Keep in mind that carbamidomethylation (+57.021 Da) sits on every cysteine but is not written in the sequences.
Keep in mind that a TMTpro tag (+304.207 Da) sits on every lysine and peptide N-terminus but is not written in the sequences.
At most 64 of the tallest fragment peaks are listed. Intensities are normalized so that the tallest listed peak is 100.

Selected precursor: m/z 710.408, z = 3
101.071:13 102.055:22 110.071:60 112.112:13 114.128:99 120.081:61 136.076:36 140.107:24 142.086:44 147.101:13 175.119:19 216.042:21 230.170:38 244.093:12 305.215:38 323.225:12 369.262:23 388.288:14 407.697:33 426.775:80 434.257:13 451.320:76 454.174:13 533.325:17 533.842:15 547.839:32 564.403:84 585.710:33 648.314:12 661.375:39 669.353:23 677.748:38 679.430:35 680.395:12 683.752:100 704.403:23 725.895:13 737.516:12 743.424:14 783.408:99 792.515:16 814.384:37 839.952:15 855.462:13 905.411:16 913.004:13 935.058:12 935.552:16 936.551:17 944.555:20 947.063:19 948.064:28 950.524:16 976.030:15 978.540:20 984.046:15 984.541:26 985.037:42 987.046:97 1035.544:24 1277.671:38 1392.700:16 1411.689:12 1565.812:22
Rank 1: KDLEY[Phospho]LDLK, probability 99%
Calculated mass: 2128.2003 Da | Matched intensity: 40% | Bonds covered: 7 of 8 | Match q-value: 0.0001 | Organism: Homo sapiens | Measured neutral mass: 2128.202 Da | Residues the ladder does not order: L3-E4
Fragment annotation:
102.06,Imm-E
136.08,Imm-Y
216.04,Imm-Y(ph)
305.22,intact tag
369.26,b1²⁺
426.78,b2²⁺
451.32,y1
547.84,b4²⁺
564.40,y2
669.35,b5²⁺
677.75,parent-H3PO4³⁺
679.43,y3
704.40,parent-H2O³⁺
725.90,b6²⁺
737.52,b1
783.41,b7²⁺
792.52,y4
839.95,b8²⁺
1035.54,y5
1277.67,y7
1392.70,y8
1565.81,b7

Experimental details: Organism(s): Homo sapiens. Recorded for this sample: strain: Panc 04.03; material: pancreatic cancer cells. Protease for the digest: trypsin. Instrument and fragmentation method: Orbitrap Exploris 480, HCD.